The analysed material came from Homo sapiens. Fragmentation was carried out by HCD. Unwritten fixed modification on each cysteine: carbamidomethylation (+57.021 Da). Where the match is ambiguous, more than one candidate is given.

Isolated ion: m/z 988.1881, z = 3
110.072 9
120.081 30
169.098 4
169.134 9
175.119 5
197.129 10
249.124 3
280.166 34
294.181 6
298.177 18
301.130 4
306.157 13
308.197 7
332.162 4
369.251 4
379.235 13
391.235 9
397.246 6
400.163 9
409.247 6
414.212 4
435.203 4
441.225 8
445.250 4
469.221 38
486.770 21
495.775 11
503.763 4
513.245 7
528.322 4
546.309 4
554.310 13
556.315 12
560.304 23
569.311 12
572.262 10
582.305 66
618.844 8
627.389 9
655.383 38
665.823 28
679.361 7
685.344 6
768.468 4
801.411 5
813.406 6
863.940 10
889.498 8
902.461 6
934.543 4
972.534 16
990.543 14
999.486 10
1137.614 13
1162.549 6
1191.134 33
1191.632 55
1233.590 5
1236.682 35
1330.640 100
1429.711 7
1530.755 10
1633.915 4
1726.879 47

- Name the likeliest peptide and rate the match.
  PAHYIPPLTFVPVTVPAYWQIHMER
Estimated confidence: 99%

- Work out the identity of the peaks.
  110.07 -> immonium H, 120.08 -> immonium F, 169.10 -> b2+, 169.13 -> internal VP-CO, 175.12 -> y1+, 197.13 -> internal VP, 249.12 -> internal TF, 280.17 -> internal PVT-H2O, 298.18 -> internal PVT, 301.13 -> internal HY, 306.16 -> b3+, 308.20 -> internal IPP, 332.16 -> internal PAY, 397.25 -> internal VPVT, 409.25 -> internal PPLT, 414.21 -> internal HYI, 435.20 -> y3+, 441.23 -> a4+, 445.25 -> b8++, 469.22 -> b4+, 486.77 -> b9-H2O++, 495.78 -> b9++, 554.31 -> a5+, 556.32 -> internal PPLTF, 560.30 -> b10-H2O++, 569.31 -> b10++, 572.26 -> y4+, 582.31 -> b5+, 618.84 -> b11++, 655.38 -> internal PPLTFV, 665.82 -> y10++, 679.36 -> b6+, 685.34 -> y5+, 813.41 -> y6+, 863.94 -> y14++, 889.50 -> b8+, 972.53 -> b9-H2O+, 990.54 -> b9+, 999.49 -> y7+, 1137.61 -> b10+, 1162.55 -> y8+, 1191.13 -> y20++, 1191.63 -> y20++ iso1, 1233.59 -> y9+, 1236.68 -> b11+, 1330.64 -> y10+, 1429.71 -> y11+, 1530.76 -> y12+, 1726.88 -> y14+

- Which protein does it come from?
  Napsin-A (NAPSA, O96009), residues 240 to 264.

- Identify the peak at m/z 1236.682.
  The identity of the m/z 1236.682 peak is b11+: the first 11 residues (PAHYIPPLTFV), charge 1+.